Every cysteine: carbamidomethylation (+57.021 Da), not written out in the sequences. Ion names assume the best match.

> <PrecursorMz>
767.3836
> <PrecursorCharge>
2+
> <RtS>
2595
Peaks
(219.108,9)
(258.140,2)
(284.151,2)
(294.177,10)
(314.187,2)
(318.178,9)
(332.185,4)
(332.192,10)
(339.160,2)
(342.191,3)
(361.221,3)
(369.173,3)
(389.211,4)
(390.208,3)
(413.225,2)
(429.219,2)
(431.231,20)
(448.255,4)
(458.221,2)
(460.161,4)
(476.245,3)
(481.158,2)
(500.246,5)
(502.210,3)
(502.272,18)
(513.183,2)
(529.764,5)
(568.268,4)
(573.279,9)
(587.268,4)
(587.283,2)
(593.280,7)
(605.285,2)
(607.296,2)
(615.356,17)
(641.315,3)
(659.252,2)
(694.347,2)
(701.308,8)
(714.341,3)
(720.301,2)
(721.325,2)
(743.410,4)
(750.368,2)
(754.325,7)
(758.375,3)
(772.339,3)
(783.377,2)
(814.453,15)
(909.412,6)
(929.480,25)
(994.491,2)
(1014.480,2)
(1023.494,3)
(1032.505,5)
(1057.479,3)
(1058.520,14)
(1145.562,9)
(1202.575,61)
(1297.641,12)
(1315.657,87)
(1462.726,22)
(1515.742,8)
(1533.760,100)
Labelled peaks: {"294.177": "y2 +FK", "431.231": "y3 +H", "502.272": "y4 +A", "615.356": "y5 +L", "743.410": "y6 +Q", "814.453": "y7 +A", "929.480": "y8 +D", "1058.520": "y9 +E", "529.764": "y9++", "1145.562": "y10 +S", "573.279": "y10++", "1202.575": "y11 +G", "1315.657": "y12 +L", "1462.726": "y13 +F", "219.108": "b2 +AF", "332.192": "b3 +L", "389.211": "b4 +G", "476.245": "b5 +S", "605.285": "b6 +E", "1032.505": "b10", "694.347": "b13++ +AHF", "413.225": "y3-H2O", "593.280": "y11-NH3++", "1297.641": "y12-H2O", "314.187": "b3-H2O", "587.283": "b6-H2O", "1014.480": "b10-H2O", "361.221": "a4", "448.255": "a5", "758.375": "prec-H2O++", "1533.760": "prec", "318.178": "int FLG"}
Possible identities: {"AFLGSEDAQLAHFK": "99%"}
Elemental formula: C70H104N18O21
Intensity explained: 83%
Bond coverage: 13 of 13
Peptide ends: one end was not made by the enzyme
Order taken from the database: none

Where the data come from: Enzymatic digestion was performed using trypsin.